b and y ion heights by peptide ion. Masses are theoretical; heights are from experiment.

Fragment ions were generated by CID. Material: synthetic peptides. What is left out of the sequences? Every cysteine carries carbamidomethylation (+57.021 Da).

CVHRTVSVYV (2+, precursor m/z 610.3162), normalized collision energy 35
(260.106,19) b2
(281.150,278) y2
(327.661,10) b5++
(377.195,64) b6++
(380.218,15) y3
(397.165,30) b3
(412.237,190) y7++
(420.711,152) b7++
(467.250,28) y4
(470.245,486) b8++
(480.767,69) y8++
(530.301,22) y9++
(551.777,1000) b9++
(553.266,51) b4
(566.318,15) y5
(654.314,20) b5
(667.366,8) y6
(753.382,170) b6
(823.467,79) y7
(840.414,51) b7
(939.483,523) b8
(960.526,77) y8
(1059.595,1) y9
(1102.546,18) b9

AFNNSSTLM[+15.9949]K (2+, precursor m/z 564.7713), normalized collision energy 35
(219.113,210) b2
(294.148,149) y2
(298.160,11) y5++
(333.156,123) b3
(341.676,8) y6++
(398.697,17) y7++
(407.232,126) y3
(447.199,457) b4
(455.719,496) y8++
(508.280,246) y4
(529.253,234) y9++
(534.231,298) b5
(595.312,498) y5
(621.263,49) b6
(682.344,527) y6
(722.310,19) b7
(796.387,430) y7
(835.394,51) b8
(910.430,1000) y8
(982.430,134) b9
(1057.498,2) y9

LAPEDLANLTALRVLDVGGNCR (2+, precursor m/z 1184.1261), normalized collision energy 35
(411.224,4) b4
(449.193,18) y3
(506.214,22) y4
(526.251,15) b5
(563.235,54) y5
(639.335,26) b6
(662.304,886) y6
(665.356,11) y12++
(710.372,4) b7
(715.880,18) y13++
(739.422,24) b14++
(772.422,12) y14++
(777.331,67) y7
(824.415,19) b8
(829.444,8) y15++
(853.478,31) b16++
(864.962,29) y16++
(890.415,57) y8
(921.504,724) y17++
(931.523,22) b18++
(937.499,22) b9
(979.018,156) y18++
(989.483,61) y9
(1038.547,66) b10
(1043.539,19) y19++
(1092.066,145) y20++
(1109.584,59) b11
(1127.584,54) y21++
(1145.584,44) y10
(1222.668,28) b12
(1258.668,14) y11
(1329.706,26) y12
(1378.769,42) b13
(1430.753,12) y13
(1477.837,29) b14
(1543.837,19) y14
(1590.921,62) b15
(1657.880,3) y15
(1705.948,1000) b16
(1805.017,34) b17
(1842.001,1) y17
(1919.060,13) b19
(1957.028,2) y18

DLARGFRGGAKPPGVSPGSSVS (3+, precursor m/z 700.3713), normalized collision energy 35
(205.118,13) y2
(229.118,10) b2
(257.143,6) b5++
(292.150,13) y3
(300.155,18) b3
(379.182,12) y4
(408.727,42) b7++
(436.204,16) y5
(437.238,26) b8++
(456.257,35) b4
(465.749,17) b9++
(501.267,63) b10++
(513.278,41) b5
(533.257,509) y6
(549.793,39) y12++
(565.315,424) b11++
(585.312,71) y13++
(613.822,62) y14++
(613.841,62) b12++
(620.289,804) y7
(642.333,88) y15++
(662.368,653) b13++
(690.878,435) b14++
(719.357,42) y8
(720.384,24) y16++
(740.413,728) b15++
(776.378,323) y9
(783.929,1000) b16++
(816.448,54) b7
(822.429,89) y18++
(832.455,31) b17++
(860.966,140) b18++
(873.431,42) y10
(873.469,42) b8
(900.479,47) y19++
(904.482,167) b19++
(930.490,113) b9
(935.998,31) y20++
(947.998,198) b20++
(970.484,203) y11
(992.540,15) y21++
(997.532,133) b21++
(1001.528,21) b10
(1098.579,14) y12
(1129.623,19) b11
(1169.616,4) y13
(1226.638,4) y14
(1226.675,4) b12
(1283.659,9) y15

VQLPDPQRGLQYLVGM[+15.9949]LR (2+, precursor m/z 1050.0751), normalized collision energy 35
(341.218,2) b3
(435.238,2) y3
(438.271,2) b4
(492.260,5) y4
(496.270,3) b9++
(553.298,2) b5
(583.324,2) y10++
(591.328,4) y5
(616.841,3) b11++
(650.351,1) b6
(661.374,5) y11++
(698.373,14) b12++
(704.412,8) y6
(725.403,9) y12++
(754.915,5) b13++
(773.930,1000) y13++
(778.409,6) b7
(804.449,9) b14++
(831.443,10) y14++
(832.960,10) b15++
(867.476,10) y7
(879.970,15) y15++
(906.477,9) b16++
(934.510,24) b8
(936.512,15) y16++
(991.532,6) b9
(1000.541,21) y17++
(1104.616,6) b10
(1108.618,3) y9
(1165.640,22) y10
(1232.675,14) b11
(1321.741,4) y11
(1395.738,11) b12
(1449.799,2) y12
(1508.822,13) b13
(1546.852,4) y13
(1607.890,23) b14
(1661.879,1) y14
(1664.912,8) b15
(1758.932,1) y15
(1811.947,3) b16
(1925.031,12) b17

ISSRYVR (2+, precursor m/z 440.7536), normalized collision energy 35
(175.119,905) y1
(201.123,163) b2
(222.632,9) b4++
(274.187,98) y2
(288.155,45) b3
(297.180,60) y4++
(304.164,36) b5++
(340.696,347) y5++
(353.698,48) b6++
(384.212,282) y6++
(437.251,53) y3
(444.257,47) b4
(593.352,59) y4
(607.320,174) b5
(680.384,79) y5
(706.388,1000) b6
(767.416,67) y6

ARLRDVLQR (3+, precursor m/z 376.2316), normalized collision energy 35
(152.092,5) y2++
(171.118,2) b3++
(175.119,141) y1
(208.634,20) y3++
(228.146,78) b2
(249.169,127) b4++
(258.169,302) y4++
(303.178,195) y2
(306.682,1000) b5++
(315.682,1) y5++
(341.230,27) b3
(356.217,75) b6++
(393.733,29) y6++
(412.759,221) b7++
(416.262,271) y3
(450.275,352) y7++
(476.788,217) b8++
(497.331,12) b4
(515.330,404) y4
(528.325,1) y8++
(612.358,49) b5
(630.357,59) y5
(711.426,2) b6
(786.458,1) y6
(824.510,3) b7

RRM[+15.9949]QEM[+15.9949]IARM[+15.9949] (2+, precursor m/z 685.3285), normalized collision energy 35
(313.210,346) b2
(322.154,4) y2
(327.159,18) y5++
(359.177,7) b5++
(393.191,13) y3
(460.245,19) b3
(489.236,166) b7++
(506.276,14) y4
(529.227,55) y8++
(588.303,74) b4
(602.806,217) b9++
(607.278,32) y9++
(653.311,1000) y5
(717.346,2) b5
(782.354,14) y6
(910.412,8) y7
(977.466,32) b7
(1048.503,14) b8
(1057.448,315) y8
(1204.604,252) b9

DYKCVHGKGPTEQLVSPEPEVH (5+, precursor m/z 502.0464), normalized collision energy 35
(156.077,16) y1
(192.598,1) y3++
(204.100,1) b3++
(241.124,260) y4++
(255.145,30) y2
(268.455,2) b6+++
(279.098,5) b2
(284.115,2) b4++
(287.462,1) b7+++
(305.645,1) y5++
(330.160,1) b8+++
(333.649,1) b5++
(349.168,1) b9+++
(354.172,600) y6++
(381.519,4) b10+++
(384.188,15) y3
(397.688,123) y7++
(402.179,8) b6++
(407.193,1) b3
(415.201,5) b11+++
(447.222,26) y8++
(458.215,4) b12+++
(481.241,909) y4
(494.737,20) b8++
(500.902,1) b13+++
(523.248,3) b9++
(549.618,6) y15+++
(567.223,124) b4
(567.793,124) y10++
(568.625,156) y16+++
(571.774,1000) b10++
(610.283,19) y5
(614.311,6) y17+++
(622.298,16) b11++
(632.314,3) y11++
(632.981,40) b17+++
(666.292,22) b5
(682.838,4) y12++
(686.819,6) b12++
(700.677,2) y19+++
(707.336,108) y6
(708.346,40) b19+++
(731.365,3) y13++
(743.376,2) y20+++
(750.849,14) b13++
(784.383,2) b21+++
(794.368,64) y7
(803.350,1) b6
(807.391,47) b14++
(852.434,13) y16++
(856.925,32) b15++
(893.436,1) y8
(900.441,15) b16++
(988.467,1) b8
(1134.579,1) y10
(1372.631,1) b12

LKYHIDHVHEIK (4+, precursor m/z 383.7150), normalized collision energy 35
(121.597,1) b2++
(147.113,60) y1
(176.104,2) y4+++
(181.441,14) b4+++
(195.123,1) y3++
(203.128,1) b3++
(209.127,11) y5+++
(219.136,1) b5+++
(242.186,81) b2
(254.813,9) y6+++
(257.478,44) b6+++
(260.197,264) y2
(263.653,149) y4++
(271.658,78) b4++
(293.156,3) y7+++
(303.164,21) b7+++
(313.187,161) y5++
(328.200,38) b5++
(330.850,116) y8+++
(336.187,12) b8+++
(376.537,34) y9+++
(385.713,2) b6++
(389.239,27) y3
(405.250,6) b3
(424.888,684) b10+++
(430.891,1000) y10+++
(439.230,160) y7++
(454.243,259) b7++
(462.582,104) b11+++
(473.589,678) y11+++
(495.772,194) y8++
(503.777,65) b8++
(526.298,125) y4
(542.309,76) b4
(564.301,51) y9++
(572.307,73) b9++
(625.367,30) y5
(636.828,92) b10++
(645.833,46) y10++
(655.393,2) b5
(693.370,1) b11++
(762.426,8) y6
(770.420,6) b6
(877.453,6) y7
(907.478,6) b7
(990.537,3) y8
(1006.547,2) b8